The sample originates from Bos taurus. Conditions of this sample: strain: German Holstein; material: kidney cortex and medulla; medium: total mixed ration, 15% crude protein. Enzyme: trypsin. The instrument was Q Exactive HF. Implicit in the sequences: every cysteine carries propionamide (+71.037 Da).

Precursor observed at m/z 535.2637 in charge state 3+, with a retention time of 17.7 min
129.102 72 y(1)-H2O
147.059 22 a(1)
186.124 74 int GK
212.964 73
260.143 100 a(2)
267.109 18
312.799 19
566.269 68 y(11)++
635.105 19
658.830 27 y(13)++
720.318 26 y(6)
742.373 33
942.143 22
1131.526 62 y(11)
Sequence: CIGKPGGSLDNSEQK
How sure: 0.60
Precursor neutral mass: 1602.769 Da